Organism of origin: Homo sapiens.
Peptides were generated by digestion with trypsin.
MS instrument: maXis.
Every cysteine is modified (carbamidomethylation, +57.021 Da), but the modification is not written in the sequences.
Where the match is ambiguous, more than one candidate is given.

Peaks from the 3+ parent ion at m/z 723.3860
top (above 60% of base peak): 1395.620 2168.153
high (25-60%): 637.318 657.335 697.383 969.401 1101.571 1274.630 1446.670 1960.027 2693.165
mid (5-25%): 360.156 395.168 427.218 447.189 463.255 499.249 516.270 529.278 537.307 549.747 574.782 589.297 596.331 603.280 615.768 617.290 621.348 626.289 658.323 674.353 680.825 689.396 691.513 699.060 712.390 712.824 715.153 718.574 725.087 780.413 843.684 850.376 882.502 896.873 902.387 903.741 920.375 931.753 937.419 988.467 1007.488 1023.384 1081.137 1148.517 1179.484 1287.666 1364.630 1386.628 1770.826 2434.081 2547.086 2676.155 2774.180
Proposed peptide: AHADKQSHILWALTGHVQR - high, 90%
Elemental formula: C96H150N32O26
Intensity explained: 22%
Cleavages seen: 6 of 18
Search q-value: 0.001
Precursor neutral mass: 2167.136 Da
Order not shown by the fragments: A1-H2, A3-D4, K5-L10, A12-L13, G15-R19
Peak annotations:
b(4)	395.168
y(5)	596.331
y(6)	697.383
b(10)	1101.571
b(11)	1287.666
y(17)	1960.027
precursor	2168.153